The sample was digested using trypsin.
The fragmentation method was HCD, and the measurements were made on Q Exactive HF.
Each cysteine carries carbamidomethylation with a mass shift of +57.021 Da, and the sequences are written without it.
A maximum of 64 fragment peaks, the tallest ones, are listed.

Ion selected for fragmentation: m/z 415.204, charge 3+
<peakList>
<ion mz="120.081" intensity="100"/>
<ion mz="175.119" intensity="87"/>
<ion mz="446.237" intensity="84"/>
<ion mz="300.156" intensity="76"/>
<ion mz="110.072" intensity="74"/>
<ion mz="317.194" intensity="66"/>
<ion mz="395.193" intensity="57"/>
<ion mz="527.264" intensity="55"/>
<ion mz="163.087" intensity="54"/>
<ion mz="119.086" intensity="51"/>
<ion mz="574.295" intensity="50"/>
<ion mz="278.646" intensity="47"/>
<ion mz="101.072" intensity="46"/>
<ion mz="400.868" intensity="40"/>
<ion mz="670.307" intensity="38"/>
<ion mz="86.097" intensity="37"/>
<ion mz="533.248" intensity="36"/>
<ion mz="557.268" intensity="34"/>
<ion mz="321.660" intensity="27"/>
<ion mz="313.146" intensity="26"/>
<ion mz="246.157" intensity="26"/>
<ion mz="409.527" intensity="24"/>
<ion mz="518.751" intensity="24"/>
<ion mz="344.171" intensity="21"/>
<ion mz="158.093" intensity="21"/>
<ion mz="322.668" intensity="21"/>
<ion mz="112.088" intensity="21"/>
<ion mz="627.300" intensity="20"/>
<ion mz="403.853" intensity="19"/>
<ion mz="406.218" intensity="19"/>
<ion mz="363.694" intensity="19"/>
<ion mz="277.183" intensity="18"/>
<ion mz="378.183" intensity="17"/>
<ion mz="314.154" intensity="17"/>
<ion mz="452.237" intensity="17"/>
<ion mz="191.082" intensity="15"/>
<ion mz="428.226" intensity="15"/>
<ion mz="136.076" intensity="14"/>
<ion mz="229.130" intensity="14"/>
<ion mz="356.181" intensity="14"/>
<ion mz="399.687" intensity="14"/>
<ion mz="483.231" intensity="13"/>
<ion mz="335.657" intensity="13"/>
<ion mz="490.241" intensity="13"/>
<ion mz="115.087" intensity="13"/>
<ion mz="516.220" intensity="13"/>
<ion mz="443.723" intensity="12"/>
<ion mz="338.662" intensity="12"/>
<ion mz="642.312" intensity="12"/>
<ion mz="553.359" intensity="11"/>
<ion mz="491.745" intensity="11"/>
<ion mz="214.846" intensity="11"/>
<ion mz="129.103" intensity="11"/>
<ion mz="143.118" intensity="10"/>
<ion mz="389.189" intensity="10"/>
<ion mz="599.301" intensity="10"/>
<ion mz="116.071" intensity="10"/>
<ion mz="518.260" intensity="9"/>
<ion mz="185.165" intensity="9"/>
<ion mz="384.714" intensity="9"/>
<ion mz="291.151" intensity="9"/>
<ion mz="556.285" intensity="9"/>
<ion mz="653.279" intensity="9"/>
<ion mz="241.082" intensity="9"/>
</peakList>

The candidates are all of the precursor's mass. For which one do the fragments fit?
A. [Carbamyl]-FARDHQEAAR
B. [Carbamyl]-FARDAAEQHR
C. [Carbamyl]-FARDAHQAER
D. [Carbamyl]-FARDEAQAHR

(A)
The counts of b and y ions that match are 13 for A, 6 for B, 6 for C and 6 for D.

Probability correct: 0.90
What each peak is: F immonium at 120.081, y1+ at 175.119, y4+ at 446.237, H immonium at 110.072, y3+ at 317.194, y9++ at 527.264, a1+ at 163.087, y5+ at 574.295, y5-H2O++ at 278.646, Q immonium at 101.072, b5+ at 670.307, b4+ at 533.248, y5-NH3+ at 557.268, y2+ at 246.157, p-NH3+++ at 409.527, y9-NH3++ at 518.751, y1-NH3+ at 158.093, R-NH3 immonium at 112.088, b1+ at 191.082, y4-H2O+ at 428.226, y2-NH3+ at 229.130, y6++ at 356.181, b6++ at 399.687, y8-NH3++ at 483.231, b5++ at 335.657, b4-NH3+ at 516.220, a5+ at 642.312, y8++ at 491.745, y9-H2O++ at 518.260, y5-H2O+ at 556.285, b5-NH3+ at 653.279